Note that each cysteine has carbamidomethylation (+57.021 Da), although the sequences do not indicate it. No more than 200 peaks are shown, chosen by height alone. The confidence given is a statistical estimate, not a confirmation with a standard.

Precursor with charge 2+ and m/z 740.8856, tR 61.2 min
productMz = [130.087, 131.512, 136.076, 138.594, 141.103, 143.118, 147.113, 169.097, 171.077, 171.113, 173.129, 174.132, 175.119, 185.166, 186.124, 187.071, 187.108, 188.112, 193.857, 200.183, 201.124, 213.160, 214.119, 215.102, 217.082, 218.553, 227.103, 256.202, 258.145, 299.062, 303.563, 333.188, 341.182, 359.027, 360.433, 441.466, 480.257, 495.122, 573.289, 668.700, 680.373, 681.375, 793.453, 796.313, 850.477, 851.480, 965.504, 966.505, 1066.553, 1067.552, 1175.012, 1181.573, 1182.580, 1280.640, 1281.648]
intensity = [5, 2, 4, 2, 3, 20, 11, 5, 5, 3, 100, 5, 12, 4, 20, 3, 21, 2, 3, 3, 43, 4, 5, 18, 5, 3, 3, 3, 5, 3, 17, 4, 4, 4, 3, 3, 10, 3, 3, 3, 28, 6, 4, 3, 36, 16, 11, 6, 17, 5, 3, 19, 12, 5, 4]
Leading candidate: SIVDTN(+0.98)GITVFGTR
Certainty: very strong
Theoretical neutral mass: 1479.7569 Da; Mass error: -0.2 ppm; Explained intensity: 76%; Source protein: Collagen type XI alpha 1 chain (COL11A1, A0A5F5PZG0); Position in protein: 196-209
Fragment ions:
* 143.12 = int(GI-CO)
* 171.11 = int(GI)
* 173.13 = a2
* 174.13 = a2 13C
* 175.12 = y1
* 185.17 = int(IV-CO)
* 187.11 = int(VD-CO)
* 188.11 = int(VD-CO) 13C
* 201.12 = b2
* 213.16 = int(IV)
* 215.10 = int(VD)
* 217.08 = int(DT)
* 333.19 = y3
* 480.26 = y4
* 680.37 = y6
* 681.38 = y6 13C
* 793.45 = y7
* 850.48 = y8
* 851.48 = y8 13C
* 965.50 = y9
* 966.51 = y9 13C
* 1066.55 = y10
* 1067.55 = y10 13C
* 1181.57 = y11
* 1182.58 = y11 13C
* 1280.64 = y12
* 1281.65 = y12 13C

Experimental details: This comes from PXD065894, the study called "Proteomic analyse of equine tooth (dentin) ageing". The sample was obtained from Equus caballus. Cleavage enzyme: trypsin. MS instrument: Q Exactive HF.